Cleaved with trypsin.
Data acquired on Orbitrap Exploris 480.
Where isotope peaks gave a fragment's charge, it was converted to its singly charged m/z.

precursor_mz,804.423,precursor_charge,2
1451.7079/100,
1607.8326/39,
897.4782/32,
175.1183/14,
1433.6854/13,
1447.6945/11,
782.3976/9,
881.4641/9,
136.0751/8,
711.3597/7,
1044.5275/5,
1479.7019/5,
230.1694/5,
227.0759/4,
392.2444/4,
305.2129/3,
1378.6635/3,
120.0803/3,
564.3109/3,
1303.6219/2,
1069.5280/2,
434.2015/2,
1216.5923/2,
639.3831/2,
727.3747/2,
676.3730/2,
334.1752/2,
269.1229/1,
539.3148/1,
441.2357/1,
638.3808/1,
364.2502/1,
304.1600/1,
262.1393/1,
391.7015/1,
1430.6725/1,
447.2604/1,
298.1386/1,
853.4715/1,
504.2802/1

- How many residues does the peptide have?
  Residue count: 11.

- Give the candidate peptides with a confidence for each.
  (+304.21)-SFGDAVYLFER, probability 99%

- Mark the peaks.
  175.1183,y1
304.1600,y2
564.3109,y4
727.3747,y5
897.4782,y7
1069.5280,y9
1216.5923,y10
392.2444,b1
539.3148,b2
711.3597,b4
782.3976,b5
881.4641,b6
1044.5275,b7
434.2015,y3-NH3
364.2502,a1
853.4715,a6
1607.8326,precursor
334.1752,AVY internal
447.2604,AVYL internal
120.0803,imm. F
136.0751,imm. Y
305.2129,whole tag

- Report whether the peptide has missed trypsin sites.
  Zero.

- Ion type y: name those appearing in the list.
  y1, y2, y4, y5, y7, y9 and y10.

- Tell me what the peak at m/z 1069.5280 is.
  The ion at m/z 1069.5280 is y9, corresponding to the last 9 residues (GDAVYLFER), charge 1+.

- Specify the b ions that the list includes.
  b1, b2, b4, b5, b6 and b7.